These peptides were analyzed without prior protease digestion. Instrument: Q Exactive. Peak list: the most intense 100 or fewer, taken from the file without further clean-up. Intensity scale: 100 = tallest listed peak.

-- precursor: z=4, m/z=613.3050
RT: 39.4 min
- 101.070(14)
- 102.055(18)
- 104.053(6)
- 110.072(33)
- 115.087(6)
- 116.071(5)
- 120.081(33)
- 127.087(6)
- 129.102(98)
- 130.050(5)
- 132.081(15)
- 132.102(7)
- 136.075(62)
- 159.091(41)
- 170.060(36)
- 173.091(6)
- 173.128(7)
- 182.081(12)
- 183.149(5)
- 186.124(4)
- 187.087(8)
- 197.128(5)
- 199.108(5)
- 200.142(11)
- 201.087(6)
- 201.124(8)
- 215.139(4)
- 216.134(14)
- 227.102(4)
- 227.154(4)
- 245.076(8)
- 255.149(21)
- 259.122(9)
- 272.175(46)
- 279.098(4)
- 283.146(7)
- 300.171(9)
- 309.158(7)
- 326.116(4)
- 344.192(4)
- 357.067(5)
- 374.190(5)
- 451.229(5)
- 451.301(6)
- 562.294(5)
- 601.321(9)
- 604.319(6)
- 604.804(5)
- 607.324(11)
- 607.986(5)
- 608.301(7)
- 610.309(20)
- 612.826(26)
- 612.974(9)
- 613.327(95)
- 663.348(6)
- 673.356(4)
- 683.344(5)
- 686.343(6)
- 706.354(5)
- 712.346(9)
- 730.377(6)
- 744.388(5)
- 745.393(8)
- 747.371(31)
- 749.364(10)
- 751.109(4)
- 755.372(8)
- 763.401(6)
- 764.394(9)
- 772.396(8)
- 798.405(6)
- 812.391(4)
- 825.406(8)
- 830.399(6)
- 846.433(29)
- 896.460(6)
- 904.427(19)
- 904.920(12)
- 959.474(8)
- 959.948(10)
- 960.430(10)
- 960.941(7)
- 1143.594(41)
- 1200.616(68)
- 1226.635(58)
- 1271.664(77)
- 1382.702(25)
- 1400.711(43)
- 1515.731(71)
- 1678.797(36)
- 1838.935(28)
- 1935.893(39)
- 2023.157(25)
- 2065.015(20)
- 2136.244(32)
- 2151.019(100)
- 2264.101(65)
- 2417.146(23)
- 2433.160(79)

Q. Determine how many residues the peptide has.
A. 20 residues in total.

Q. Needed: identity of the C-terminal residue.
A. Phenylalanine, F.

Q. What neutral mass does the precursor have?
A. M = (m/z − 1.00728) × 4 = 2449.191 Da.

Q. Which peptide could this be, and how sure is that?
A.
1. WISKQEYDEAGPSIVHRKC[+57.0215]F [99%]

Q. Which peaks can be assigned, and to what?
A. y18 (2151.02), y11 (1271.66), y13 (1515.73), y10 (1200.62), y19 (2264.10), imm(Y) (136.08), a2 (272.18), y12 (1400.71), y9 (1143.59), imm(W) (159.09), y16 (1935.89), y14 (1678.80), imm(H) (110.07), imm(F) (120.08), y5 (747.37), y6 (846.43), y12-H2O (1382.70), y4 (610.31), y15^2 (904.43), imm(E) (102.06), int. SK (216.13), imm(Q) (101.07), y13-H2O^2 (749.36), y16-NH3^2 (959.95), b2 (300.17), b6 (772.40), y19^3 (755.37), int. DE (245.08), int. IS (201.12), int. IS-CO (173.13), int. EA-CO (173.09), int. EA (201.09), y5^2 (374.19), int. YD (279.10), int. SKQ (344.19), y2 (326.12)